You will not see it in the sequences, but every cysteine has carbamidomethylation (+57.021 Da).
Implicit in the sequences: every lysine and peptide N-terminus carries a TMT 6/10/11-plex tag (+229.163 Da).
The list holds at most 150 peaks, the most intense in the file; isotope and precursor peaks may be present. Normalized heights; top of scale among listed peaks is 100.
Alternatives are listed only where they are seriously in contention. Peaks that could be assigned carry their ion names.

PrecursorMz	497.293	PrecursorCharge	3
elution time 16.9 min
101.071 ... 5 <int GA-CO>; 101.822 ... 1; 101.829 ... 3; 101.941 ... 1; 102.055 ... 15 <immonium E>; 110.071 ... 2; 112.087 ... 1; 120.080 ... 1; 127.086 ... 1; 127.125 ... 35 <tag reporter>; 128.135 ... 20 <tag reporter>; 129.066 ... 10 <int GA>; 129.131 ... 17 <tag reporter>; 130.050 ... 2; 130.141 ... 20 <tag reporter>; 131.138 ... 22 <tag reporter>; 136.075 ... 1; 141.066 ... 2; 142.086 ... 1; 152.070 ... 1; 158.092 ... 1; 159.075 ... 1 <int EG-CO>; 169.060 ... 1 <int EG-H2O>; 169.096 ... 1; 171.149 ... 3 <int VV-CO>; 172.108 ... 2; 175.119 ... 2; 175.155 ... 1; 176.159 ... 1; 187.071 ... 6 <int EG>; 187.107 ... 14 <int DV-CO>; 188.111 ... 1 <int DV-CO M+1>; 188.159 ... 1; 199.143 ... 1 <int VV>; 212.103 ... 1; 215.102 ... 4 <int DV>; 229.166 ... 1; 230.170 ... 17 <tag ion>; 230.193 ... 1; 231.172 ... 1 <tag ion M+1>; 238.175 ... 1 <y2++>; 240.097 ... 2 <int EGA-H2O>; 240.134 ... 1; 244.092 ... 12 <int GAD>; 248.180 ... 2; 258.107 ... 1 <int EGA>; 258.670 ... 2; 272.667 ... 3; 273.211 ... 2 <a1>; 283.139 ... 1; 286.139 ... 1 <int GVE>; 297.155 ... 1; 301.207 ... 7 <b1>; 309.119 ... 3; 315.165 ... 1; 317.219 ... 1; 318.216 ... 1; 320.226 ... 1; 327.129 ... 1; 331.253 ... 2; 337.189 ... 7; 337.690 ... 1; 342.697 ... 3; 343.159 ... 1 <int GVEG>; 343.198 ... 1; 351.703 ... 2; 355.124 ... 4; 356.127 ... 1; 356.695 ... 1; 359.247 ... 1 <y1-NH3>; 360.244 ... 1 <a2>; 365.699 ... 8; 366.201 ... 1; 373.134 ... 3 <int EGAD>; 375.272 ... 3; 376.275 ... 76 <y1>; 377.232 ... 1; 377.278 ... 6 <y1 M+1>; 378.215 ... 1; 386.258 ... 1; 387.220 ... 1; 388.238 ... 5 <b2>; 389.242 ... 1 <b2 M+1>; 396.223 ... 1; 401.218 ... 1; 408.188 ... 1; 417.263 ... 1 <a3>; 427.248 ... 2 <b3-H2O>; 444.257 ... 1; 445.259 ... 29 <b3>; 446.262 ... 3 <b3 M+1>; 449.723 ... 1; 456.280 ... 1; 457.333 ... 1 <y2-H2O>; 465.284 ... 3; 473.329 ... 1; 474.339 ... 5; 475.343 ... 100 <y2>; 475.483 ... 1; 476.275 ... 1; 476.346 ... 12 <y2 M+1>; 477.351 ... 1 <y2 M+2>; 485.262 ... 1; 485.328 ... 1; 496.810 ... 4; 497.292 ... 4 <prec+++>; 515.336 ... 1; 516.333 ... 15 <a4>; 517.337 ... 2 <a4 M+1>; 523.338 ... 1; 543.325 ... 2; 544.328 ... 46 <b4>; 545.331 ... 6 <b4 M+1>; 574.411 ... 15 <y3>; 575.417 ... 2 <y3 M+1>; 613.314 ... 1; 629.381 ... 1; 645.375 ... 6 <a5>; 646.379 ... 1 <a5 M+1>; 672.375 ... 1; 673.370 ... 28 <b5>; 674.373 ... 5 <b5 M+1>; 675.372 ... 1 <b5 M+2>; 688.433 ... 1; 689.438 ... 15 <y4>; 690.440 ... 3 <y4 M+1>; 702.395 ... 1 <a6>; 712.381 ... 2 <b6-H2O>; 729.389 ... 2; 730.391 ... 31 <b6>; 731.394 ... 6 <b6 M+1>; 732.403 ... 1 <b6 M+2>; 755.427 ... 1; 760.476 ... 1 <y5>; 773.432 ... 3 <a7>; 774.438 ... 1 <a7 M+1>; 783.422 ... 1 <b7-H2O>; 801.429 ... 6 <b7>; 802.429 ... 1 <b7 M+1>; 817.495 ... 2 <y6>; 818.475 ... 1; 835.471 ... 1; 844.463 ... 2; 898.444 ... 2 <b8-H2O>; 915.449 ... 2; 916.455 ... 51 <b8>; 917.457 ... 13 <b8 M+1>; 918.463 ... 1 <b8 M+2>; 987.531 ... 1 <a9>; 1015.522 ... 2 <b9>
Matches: {"ASGVEGADVVK": 0.99}
PTMs: only the fixed ones
Chemical formula: C59[13C]8H114N14[15N]2O21
Intensity explained: 87%
Bond coverage: 10 of 10
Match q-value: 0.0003
Measured neutral mass: 1488.857 Da

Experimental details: Sampled organism(s): Gallus gallus. Experimental condition: strain: specific-pathogen-free chicken; material: bursa of Fabricius; fraction: 5. The peptides result from digestion with trypsin. Mass spectrometer: Q Exactive Plus. Fragmentation method: HCD.